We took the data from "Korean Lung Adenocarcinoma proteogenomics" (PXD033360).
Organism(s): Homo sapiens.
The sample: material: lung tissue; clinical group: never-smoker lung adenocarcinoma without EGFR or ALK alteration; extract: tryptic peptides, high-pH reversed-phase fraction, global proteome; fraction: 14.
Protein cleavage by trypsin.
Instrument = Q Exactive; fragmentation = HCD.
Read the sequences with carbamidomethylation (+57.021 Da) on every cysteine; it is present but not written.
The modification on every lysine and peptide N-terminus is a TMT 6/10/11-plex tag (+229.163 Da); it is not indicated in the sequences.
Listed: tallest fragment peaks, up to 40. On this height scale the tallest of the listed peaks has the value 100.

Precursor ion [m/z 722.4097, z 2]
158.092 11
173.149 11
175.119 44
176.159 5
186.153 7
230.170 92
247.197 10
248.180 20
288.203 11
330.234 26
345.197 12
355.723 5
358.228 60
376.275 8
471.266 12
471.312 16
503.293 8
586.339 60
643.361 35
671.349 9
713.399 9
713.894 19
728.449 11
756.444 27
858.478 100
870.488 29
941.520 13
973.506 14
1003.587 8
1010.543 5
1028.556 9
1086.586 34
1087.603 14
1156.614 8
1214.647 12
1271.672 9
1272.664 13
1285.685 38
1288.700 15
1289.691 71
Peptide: QLDGLNASQIR
Confidence in the match: 99%
Competing matches: none found
Mods: only the fixed ones
Molecular formula: C58[13C]4H107N18[15N]O20
Precursor mass error: +0.3 ppm
Matched intensity: 71%
Bonds covered: 10 of 10
Taxon: Homo sapiens
Peptide ends: one end was not made by the enzyme
Annotation: [(158.092, "y1-NH3"), (175.119, "y1"), (230.170, "whole tag"), (288.203, "y2"), (330.234, "a1"), (358.228, "b1"), (471.312, "b2"), (503.293, "y4"), (586.339, "b3"), (643.361, "b4"), (671.349, "y6-NH3"), (713.399, "p-H2O++"), (713.894, "p-NH3++"), (728.449, "a5"), (756.444, "b5"), (858.478, "y8"), (870.488, "b6"), (941.520, "b7"), (973.506, "y9"), (1010.543, "b8-H2O"), (1028.556, "b8"), (1086.586, "y10"), (1156.614, "b9")]